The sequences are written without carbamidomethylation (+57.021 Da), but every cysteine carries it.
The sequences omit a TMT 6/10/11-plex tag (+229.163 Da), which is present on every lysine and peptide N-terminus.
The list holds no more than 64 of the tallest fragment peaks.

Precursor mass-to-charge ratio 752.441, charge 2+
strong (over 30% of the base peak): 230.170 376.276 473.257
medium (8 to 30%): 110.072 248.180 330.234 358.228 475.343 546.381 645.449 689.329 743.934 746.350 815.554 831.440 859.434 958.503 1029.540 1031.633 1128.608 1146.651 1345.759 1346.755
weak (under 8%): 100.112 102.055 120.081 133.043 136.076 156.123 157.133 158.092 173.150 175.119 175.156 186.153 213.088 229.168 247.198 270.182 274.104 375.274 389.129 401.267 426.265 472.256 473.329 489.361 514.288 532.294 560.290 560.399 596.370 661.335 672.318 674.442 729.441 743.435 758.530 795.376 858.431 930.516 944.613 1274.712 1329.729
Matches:
  QDSEGIVAVK [0.99]
Modified residues: only the fixed ones
Calculated monoisotopic mass: 1502.8710 Da
Matched intensity: 73%
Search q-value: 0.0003
Organism: Bos taurus
Precursor neutral mass: 1502.867 Da
Order not fixed by the main ion series: none
Annotation:
- y1, 376.276
- y2, 475.343
- y3, 546.381
- y4, 645.449
- y5, 758.530
- y6, 815.554
- y8, 1031.633
- y9, 1146.651
- b1, 358.228
- b2, 473.257
- b3, 560.290
- b4, 689.329
- b5, 746.350
- b6, 859.434
- b7, 958.503
- b8, 1029.540
- b9, 1128.608
- a1, 330.234
- a3, 532.294
- a4, 661.335
- a6, 831.440
- parent-H2O²⁺, 743.435
- parent-NH3²⁺, 743.934
- internal GIV, 270.182
- internal SEG, 274.104
- internal DSEG, 389.129
- E immonium, 102.055
- intact tag, 230.170

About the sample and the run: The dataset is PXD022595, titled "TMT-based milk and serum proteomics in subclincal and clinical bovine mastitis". Origin (species): Bos taurus. The sample: material: serum. Proteins were subjected to digestion with trypsin. Acquisition was done on Q Exactive.